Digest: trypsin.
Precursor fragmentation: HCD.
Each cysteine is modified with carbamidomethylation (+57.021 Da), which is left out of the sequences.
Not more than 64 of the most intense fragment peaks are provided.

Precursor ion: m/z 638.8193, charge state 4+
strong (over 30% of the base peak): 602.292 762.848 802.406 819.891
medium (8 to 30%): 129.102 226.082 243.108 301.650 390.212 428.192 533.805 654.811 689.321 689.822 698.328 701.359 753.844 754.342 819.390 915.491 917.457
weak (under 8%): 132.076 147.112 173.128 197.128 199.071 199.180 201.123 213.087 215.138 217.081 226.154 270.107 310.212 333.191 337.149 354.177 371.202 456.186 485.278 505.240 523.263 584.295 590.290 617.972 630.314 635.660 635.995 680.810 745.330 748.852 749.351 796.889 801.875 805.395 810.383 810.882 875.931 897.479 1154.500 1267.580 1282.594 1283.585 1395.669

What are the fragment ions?
y5 602.29
b13^2 762.85
y7 802.41
b14^2+i 819.89
b14^2 819.39
y3 390.21
b2 243.11
y6 701.36
b13-17^2 754.34
y8 915.49
b13-18^2 753.84
y5^2 301.65
b12^2 698.33
b12-18^2+i 689.82
b12-18^2 689.32
b11^2 654.81
y1-18 129.10
b2-17 226.08
b16-18^2 917.46
internal PDGW 456.19
b14-17^2 810.88
internal TV-28 173.13
internal PDG 270.11
b10^2 590.29
y1 147.11
internal VP 197.13
internal KP 226.15
y4 505.24
b15^3 584.30
b14-18^2 810.38
internal ES 217.08
b3 371.20
y2 333.19
y8-18 897.48
internal TV 201.12
b15^2 875.93
internal ES-18 199.07
internal LT 215.14
internal PD 213.09
b3-17 354.18
b16^3 617.97

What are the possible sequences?
NQKPKPENQDESELLTVPDGWK (99%)